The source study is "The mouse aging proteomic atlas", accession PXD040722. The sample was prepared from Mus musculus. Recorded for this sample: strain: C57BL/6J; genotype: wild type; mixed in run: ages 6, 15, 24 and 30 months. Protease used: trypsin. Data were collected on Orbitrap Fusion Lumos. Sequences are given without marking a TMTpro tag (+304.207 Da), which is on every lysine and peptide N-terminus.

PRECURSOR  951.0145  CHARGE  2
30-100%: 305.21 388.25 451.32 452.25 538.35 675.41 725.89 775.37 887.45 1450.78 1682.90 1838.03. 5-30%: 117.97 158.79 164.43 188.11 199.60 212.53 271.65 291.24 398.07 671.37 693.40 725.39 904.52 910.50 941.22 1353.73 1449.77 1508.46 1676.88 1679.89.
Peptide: M[Oxidation]PPSHQLDHSK
Conf.: 90%
Competing matches: n/a
Elemental formula: C70[13C]14H135N19[15N]4O24S; Monoisotopic mass: 1900.0122 Da; Error: +1.2 ppm; From protein: Rho GTPase-activating protein 1 (Arhgap1, Q5FWK3); Protein positions: 93-103; Species: Mus musculus; Neutral mass: 1900.014 Da; Stretches of unproven order: P2-D8
Fragment matches: 305.21 = tag ion; 451.32 = y1+; 452.25 = b1+; 538.35 = y2+; 675.41 = y3+; 725.39 = y10++; 1449.77 = y10+